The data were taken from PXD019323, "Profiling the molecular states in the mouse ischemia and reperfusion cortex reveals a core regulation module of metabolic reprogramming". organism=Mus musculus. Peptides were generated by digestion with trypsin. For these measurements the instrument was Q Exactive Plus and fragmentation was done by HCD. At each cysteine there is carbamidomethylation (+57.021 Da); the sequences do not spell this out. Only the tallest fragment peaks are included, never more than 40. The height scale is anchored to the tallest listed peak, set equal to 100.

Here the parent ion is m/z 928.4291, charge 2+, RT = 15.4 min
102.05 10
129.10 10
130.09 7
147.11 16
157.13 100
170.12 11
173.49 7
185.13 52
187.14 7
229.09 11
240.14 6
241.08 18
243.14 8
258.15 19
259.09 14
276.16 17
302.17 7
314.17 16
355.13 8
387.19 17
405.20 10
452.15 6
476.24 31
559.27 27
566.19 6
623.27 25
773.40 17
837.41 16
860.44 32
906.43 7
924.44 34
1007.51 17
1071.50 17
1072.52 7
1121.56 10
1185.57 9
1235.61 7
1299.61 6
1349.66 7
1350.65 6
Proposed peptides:
  AIEENNNFSK[+86.0368]M[+15.9949]AEEK	75%
  ALEENNNFSK[+86.0368]M[+15.9949]AEEK	15%
These differ only by I and L, which have the same mass.
Measured neutral mass: 1854.844 Da
Fragment annotation under the best match: 147.11 -> y1; 276.16 -> y2; 405.20 -> y3; 476.24 -> y4; 623.27 -> y5; 837.41 -> y6; 924.44 -> y7; 1071.50 -> y8; 1185.57 -> y9; 1299.61 -> y10; 185.13 -> b2; 314.17 -> b3; 129.10 -> y1-H2O; 130.09 -> y1-NH3; 258.15 -> y2-H2O; 387.19 -> y3-H2O; 559.27 -> y5-CH4SO; 773.40 -> y6-CH4SO; 860.44 -> y7-CH4SO; 906.43 -> y7-H2O; 1007.51 -> y8-CH4SO; 157.13 -> a2; 229.09 -> NN internal; 241.08 -> EE-H2O internal; 243.14 -> IE internal; 259.09 -> EE internal; 302.17 -> SK[+86.0368] internal; 102.05 -> imm(E)